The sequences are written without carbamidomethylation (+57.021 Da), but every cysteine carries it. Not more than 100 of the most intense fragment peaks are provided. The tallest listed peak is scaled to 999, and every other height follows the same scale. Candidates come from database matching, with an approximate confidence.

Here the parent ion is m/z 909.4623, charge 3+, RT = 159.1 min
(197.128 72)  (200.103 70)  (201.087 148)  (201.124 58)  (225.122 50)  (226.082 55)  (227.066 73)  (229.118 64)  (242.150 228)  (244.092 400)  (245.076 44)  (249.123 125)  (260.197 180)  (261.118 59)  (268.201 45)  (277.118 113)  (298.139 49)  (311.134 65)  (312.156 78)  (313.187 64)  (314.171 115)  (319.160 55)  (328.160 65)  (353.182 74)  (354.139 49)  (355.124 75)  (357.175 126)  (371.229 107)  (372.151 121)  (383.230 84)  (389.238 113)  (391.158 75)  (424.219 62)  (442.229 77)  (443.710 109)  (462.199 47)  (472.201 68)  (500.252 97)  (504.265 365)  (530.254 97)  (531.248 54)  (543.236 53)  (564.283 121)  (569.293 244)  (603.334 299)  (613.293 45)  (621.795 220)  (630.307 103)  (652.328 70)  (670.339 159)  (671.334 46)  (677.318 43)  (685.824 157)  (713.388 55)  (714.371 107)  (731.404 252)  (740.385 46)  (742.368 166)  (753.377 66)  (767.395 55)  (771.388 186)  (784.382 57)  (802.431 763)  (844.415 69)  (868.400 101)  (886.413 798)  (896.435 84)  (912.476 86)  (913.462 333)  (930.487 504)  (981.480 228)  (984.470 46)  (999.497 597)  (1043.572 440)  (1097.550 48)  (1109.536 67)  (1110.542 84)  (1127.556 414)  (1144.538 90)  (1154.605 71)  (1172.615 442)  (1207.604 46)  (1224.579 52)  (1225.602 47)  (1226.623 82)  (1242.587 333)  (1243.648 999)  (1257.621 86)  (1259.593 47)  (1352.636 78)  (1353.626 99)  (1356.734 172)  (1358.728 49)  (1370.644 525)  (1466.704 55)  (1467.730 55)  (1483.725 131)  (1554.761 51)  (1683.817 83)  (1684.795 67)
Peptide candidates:
1) [+26.0157]-KLDGETTDLQDQIAELQAQVDELK [0.40]
Measured neutral mass: 2725.365 Da
Explained peaks:
int. QA: 200.103
int. AE: 201.087
int. LD-CO: 201.124
int. DE-H2O: 227.066
int. LD: 229.118
int. LQ: 242.150
int. QD: 244.092
int. DE: 245.076
y2: 260.197
b2: 268.201
int. QIA: 313.187
int. IAE: 314.171
int. QAQ: 328.160
int. DLQ: 357.175
y3-H2O: 371.229
int. QDQ: 372.151
b3: 383.230
y3: 389.238
int. QIAE: 442.229
b8^2: 443.710
int. DLQD: 472.201
b9^2: 500.252
y4: 504.265
b10^2: 564.283
b5: 569.293
y5: 603.334
b11^2: 621.795
b6-H2O: 652.328
b6: 670.339
b12^2: 685.824
y6-H2O: 713.388
y6-NH3: 714.371
b13^2: 742.368
b7-H2O: 753.377
b7: 771.388
y7: 802.431
b8-H2O: 868.400
b8: 886.413
y8-H2O: 912.476
y8-NH3: 913.462
y8: 930.487
b9-H2O: 981.480
b9: 999.497
y9: 1043.572
b10-H2O: 1109.536
b10-H2O isotope: 1110.542
b10: 1127.556
y10-H2O: 1154.605
y10: 1172.615
b11-H2O: 1224.579
y11-NH3: 1226.623
b11: 1242.587
y11: 1243.648
b12-H2O: 1352.636
b12-NH3: 1353.626
y12: 1356.734
b12: 1370.644
b13-NH3: 1466.704
b13: 1483.725
b14: 1554.761
b15: 1683.817

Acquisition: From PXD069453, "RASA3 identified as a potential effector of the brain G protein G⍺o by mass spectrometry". Sampled organism(s): Mus musculus. Recorded for this sample: material: whole brain lysate immunoprecipitate; treatment: anti-Gαo IP, GTPγS; dose: 100 µM nucleotide; extract: gel plug in-gel tryptic digest. Digestion: trypsin. Instrument of acquisition: Q Exactive Plus.